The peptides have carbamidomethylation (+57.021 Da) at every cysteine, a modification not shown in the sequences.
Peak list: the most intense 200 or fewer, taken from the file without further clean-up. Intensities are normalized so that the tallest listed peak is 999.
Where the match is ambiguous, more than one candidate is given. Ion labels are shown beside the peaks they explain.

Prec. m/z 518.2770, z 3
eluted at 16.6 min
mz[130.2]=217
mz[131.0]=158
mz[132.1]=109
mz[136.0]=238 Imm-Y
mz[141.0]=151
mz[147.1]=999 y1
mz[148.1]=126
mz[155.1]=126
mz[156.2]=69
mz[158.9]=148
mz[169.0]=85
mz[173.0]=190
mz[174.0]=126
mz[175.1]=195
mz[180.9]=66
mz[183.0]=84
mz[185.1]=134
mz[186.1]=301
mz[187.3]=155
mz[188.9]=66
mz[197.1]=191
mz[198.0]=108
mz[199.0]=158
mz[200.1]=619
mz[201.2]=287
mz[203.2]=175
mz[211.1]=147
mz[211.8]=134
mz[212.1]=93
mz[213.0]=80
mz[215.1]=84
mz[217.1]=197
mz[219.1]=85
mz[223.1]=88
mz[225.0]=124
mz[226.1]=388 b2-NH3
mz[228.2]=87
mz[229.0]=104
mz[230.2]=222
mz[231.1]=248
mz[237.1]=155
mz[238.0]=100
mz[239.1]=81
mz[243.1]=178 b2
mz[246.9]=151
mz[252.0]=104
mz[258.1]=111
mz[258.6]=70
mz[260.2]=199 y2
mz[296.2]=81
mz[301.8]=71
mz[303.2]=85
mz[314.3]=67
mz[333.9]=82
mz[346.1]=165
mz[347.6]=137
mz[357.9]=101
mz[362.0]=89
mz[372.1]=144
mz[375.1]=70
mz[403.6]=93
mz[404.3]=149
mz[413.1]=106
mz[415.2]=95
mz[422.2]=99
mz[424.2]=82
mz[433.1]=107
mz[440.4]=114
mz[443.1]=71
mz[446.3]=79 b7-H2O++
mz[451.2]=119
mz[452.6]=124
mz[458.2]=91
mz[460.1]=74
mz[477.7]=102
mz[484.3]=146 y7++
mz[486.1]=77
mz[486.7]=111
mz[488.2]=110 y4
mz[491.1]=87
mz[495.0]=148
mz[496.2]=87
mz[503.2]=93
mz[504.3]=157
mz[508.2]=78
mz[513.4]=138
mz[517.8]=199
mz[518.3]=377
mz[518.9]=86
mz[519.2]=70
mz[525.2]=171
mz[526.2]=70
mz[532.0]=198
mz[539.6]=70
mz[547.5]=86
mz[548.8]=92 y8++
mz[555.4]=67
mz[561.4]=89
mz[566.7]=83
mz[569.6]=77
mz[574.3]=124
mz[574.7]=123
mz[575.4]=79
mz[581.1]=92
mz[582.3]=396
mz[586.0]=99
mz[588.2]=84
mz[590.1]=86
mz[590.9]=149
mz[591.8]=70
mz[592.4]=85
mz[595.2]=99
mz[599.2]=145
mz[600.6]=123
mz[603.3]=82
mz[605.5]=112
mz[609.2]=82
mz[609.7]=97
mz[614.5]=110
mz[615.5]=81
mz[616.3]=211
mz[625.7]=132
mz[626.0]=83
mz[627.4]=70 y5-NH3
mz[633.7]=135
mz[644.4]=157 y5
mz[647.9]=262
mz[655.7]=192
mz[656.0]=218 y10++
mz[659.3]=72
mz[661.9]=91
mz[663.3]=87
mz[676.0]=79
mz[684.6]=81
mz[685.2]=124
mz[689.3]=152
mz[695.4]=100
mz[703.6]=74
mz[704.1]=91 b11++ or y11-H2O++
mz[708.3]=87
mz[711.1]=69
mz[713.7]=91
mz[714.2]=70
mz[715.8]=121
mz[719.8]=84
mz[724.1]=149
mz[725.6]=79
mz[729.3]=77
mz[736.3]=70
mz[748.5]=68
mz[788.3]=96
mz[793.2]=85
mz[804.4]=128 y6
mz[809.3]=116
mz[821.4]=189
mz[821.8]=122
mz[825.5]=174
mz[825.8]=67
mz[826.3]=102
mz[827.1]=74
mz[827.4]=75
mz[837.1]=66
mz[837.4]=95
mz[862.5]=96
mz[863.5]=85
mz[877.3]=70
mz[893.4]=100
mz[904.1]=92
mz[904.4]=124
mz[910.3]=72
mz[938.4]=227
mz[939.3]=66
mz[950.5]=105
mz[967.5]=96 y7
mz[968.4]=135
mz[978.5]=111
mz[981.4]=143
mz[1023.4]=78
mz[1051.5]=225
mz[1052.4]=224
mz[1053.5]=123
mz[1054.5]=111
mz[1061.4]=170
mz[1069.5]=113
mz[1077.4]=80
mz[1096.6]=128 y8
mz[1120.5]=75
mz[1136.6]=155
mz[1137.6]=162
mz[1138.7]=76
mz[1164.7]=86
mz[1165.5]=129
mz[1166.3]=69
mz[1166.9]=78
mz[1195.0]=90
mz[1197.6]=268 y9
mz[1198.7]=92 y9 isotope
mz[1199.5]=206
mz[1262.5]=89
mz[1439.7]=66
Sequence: KNITEYCRDLIK
Probability correct: 99%
Theoretical neutral mass: 1551.8079 Da
Explained intensity: 14%
Bond coverage: 9 of 11
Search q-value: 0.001
Residues the ladder does not order: K1-N2, D9-L10

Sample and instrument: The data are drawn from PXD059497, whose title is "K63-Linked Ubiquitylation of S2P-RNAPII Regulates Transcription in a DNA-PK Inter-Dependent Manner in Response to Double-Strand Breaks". The sample was taken from Homo sapiens. Experimental condition: strain: U2OS; material: cell lysate immunoprecipitate; treatment: neocarzinostatin; time: 2 h; antibody: S2P-RNAPII; extract: immunoprecipitation, on-bead digestion. Digestion was done with trypsin. Instrument = Orbitrap Fusion Lumos; fragmentation = HCD. MS2 resolution: low (0.5 m/z tolerance).